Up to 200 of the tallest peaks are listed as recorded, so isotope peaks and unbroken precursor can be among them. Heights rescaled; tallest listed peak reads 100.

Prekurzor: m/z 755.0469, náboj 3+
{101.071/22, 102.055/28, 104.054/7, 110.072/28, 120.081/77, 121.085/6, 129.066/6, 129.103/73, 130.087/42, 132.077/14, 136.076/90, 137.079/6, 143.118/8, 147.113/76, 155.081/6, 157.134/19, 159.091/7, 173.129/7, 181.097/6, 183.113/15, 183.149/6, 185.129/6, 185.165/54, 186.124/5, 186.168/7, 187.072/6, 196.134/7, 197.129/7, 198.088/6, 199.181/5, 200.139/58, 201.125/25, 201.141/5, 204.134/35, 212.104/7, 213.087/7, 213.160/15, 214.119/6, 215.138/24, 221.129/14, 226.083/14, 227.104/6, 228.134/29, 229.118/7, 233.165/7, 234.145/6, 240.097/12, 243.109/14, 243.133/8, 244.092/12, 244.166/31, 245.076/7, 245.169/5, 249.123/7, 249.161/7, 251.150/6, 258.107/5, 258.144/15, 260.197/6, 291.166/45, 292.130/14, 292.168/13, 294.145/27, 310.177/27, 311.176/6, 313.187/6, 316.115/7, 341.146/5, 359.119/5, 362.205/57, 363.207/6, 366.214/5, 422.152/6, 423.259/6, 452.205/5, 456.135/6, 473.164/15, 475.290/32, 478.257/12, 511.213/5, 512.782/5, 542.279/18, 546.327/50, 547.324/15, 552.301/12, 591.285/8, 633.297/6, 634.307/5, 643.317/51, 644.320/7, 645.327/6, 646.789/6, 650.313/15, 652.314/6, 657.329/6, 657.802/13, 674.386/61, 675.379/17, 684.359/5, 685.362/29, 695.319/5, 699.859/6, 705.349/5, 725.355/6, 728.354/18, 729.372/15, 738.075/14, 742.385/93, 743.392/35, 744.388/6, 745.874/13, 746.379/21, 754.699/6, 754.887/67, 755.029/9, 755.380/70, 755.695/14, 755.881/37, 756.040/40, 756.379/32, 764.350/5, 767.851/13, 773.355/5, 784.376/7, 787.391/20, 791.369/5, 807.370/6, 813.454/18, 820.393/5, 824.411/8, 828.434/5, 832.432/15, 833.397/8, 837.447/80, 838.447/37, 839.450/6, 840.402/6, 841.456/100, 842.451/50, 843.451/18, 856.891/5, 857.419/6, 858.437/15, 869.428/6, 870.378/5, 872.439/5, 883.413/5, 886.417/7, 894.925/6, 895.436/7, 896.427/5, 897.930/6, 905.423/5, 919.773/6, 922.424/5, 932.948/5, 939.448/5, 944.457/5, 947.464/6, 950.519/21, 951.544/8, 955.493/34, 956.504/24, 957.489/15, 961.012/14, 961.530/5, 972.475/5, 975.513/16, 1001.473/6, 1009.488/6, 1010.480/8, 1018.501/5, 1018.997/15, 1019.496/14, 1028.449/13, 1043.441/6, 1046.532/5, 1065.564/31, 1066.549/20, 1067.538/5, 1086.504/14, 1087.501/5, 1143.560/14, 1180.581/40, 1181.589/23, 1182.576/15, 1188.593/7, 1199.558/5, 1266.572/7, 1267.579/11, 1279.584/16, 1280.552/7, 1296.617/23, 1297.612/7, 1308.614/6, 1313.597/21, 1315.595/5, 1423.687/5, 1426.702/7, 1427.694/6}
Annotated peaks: 147.113 (y1 +K), 204.134 (y2 +G), 291.166 (y3 +S), 362.205 (y4 +A), 475.290 (y5 +L), 546.327 (y6 +A), 674.386 (y7 +Q), 837.447 (y8 +Y), 950.519 (y9 +L), 1065.564 (y10 +D), 1180.581 (y11 +D), 1018.501 (y19++), 228.134 (b2 +NI), 643.317 (b6), 742.385 (b7 +V), 841.456 (b8 +V), 955.493 (b9 +N), 478.257 (b9++), 542.279 (b10++ +Q), 1313.597 (b12 +DD), 1426.702 (b13 +L), 894.925 (b16++ +YQA), 129.103 (y1-H2O), 130.087 (y1-NH3), 186.124 (y2-H2O), 1009.488 (y19-H2O++), 1066.549 (y20-NH3++), 725.355 (b7-NH3), 824.411 (b8-NH3), 591.285 (b11-NH3++), 705.349 (b13-NH3++), 886.417 (b16-NH3++), 200.139 (a2), 813.454 (a8), 157.134 (internal AL-CO), 173.129 (internal IS-CO), 183.113 (internal IS-H2O), 185.129 (internal AL), 201.125 (internal IS), 214.119 (internal VN), 229.118 (internal DL), 243.109 (internal NQ), 244.092 (internal QD), 292.130 (internal YQ), 313.187 (internal VVN), 359.119 (internal QDD), 473.164 (internal NQDD), 101.071 (Q immonium), 136.076 (Y immonium), 137.079 (Y immonium iso1), 201.141 (a2 iso1), 292.168 (y3 iso1), 363.207 (y4 iso1), 644.320 (b6 iso1), 645.327 (b6 iso2), 743.392 (b7 iso1), 744.388 (b7 iso2), 838.447 (y8 iso1), 839.450 (y8 iso2), 956.504 (b9 iso1), 1181.589 (y11 iso1), 1427.694 (b13 iso1)
Leading candidate: NISRGDVVNQDDLYQALASGK 99%
PTMs: none; Calculated monoisotopic mass: 2262.1240 Da; Mass error: -2.3 ppm; Bond coverage: 16 of 20; Protein match: Glyoxylate reductase/hydroxypyruvate reductase (GRHPR, Q9UBQ7); Protein positions: 242-262; Neutral mass: 2262.119 Da; Residues whose order the peaks leave open: N1-I2, S3-D6

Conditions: The sample was obtained from Homo sapiens. Fragmentation used: HCD.